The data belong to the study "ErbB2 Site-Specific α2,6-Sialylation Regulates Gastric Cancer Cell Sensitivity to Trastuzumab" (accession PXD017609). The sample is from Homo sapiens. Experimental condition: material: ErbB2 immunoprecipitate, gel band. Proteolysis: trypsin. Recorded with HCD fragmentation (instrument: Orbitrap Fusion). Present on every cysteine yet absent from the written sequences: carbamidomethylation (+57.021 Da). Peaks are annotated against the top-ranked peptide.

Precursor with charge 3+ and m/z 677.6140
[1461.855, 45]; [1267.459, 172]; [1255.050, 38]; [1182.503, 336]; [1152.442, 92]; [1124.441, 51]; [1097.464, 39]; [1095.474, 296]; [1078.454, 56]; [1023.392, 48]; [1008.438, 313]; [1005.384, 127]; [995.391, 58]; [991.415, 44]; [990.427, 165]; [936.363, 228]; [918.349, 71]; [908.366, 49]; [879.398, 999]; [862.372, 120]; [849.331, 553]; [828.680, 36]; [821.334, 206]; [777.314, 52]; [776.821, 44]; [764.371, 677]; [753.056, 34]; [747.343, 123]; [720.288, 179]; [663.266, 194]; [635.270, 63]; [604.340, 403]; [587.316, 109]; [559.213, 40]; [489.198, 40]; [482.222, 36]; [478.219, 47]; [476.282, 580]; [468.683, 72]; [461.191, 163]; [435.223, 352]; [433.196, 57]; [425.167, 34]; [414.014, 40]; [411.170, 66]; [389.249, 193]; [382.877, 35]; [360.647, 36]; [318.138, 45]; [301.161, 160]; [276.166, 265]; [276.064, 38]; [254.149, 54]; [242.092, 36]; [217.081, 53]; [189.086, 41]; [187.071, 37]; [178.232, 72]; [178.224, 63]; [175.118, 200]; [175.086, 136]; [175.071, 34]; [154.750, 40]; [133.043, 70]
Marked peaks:
ion	m/z
Imm-C(cam)	133.043
SS internal	175.071
y1	175.118
GE internal	187.071
ES-CO internal	189.086
ES internal	217.081
DC internal	276.064
y2	276.166
b3	301.161
b6²⁺	360.647
y3	389.249
b7²⁺	425.167
a4	433.196
b4	461.191
b8²⁺	468.683
y4	476.282
y5-NH3	587.316
y5	604.340
a5	635.270
b5	663.266
b6	720.288
y6-NH3	747.343
y6	764.371
y13-H2O²⁺	776.821
y13-NH3²⁺	777.314
a7	821.334
b7	849.331
y7-NH3	862.372
y7	879.398
a8	908.366
b8-H2O	918.349
b8	936.363
y8-H2O	990.427
y8-NH3	991.415
a9	995.391
b9-H2O	1005.384
y8	1008.438
b9	1023.392
y9-NH3	1078.454
y9	1095.474
a10	1124.441
b10	1152.442
y10	1182.503
b11	1267.459
Proposed sequence: GSRCW[+15.9949]GESSEDCQSLTR
Conf.: 90%
Modifications: oxidation on W5
Chemical formula: C78H123N27O33S2
Precursor mass error: -0.8 ppm
Explained intensity: 86%
Bonds covered: 14 of 16
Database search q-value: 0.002
Organism: Homo sapiens
Observed mass: 2029.820 Da
Residues the ladder does not order: G1-R3